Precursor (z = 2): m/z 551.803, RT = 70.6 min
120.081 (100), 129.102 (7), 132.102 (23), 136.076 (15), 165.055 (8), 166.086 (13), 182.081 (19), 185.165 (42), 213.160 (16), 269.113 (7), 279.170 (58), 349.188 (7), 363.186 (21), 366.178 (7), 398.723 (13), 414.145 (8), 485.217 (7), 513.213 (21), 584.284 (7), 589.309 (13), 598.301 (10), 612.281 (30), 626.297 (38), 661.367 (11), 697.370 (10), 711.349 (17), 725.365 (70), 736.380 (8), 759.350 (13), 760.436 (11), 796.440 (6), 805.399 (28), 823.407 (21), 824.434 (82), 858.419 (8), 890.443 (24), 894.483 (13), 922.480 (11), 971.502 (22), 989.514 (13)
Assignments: y1 at 132.102, y2 at 279.170, y7 at 890.443, y8 at 989.514, b2 at 213.160, b5 at 626.297, b6 at 725.365, b6(2+) at 363.186, b7 at 824.434, b8 at 971.502, b6-CH4SO at 661.367, b7-CH4SO at 760.436, a2 at 185.165, a5 at 598.301, a6 at 697.370, a7 at 796.440, internal EHV at 366.178, internal M(ox)EH at 414.145, internal VM(ox)EH at 513.213, imm F at 120.081
Shortlist:
* IVM(ox)EHVVFL (0.99)
Mods: oxidation on M3; Theoretical neutral mass: 1101.5893 Da; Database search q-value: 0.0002; Protein match: Anoctamin-5 (ANO5, Q75V66); Location: 837-845; Protein's organism: Homo sapiens

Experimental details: The sample was obtained from Homo sapiens. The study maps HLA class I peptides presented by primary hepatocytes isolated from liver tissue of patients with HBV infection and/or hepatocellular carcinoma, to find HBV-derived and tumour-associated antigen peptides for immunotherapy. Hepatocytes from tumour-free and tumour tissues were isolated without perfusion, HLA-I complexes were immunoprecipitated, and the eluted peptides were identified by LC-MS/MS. Conditions of this sample: extract: HLA-I bound peptides (immunoprecipitation). A protease was not used on the sample before the peptides were measured. Instrument = Orbitrap Fusion Lumos; fragmentation = HCD.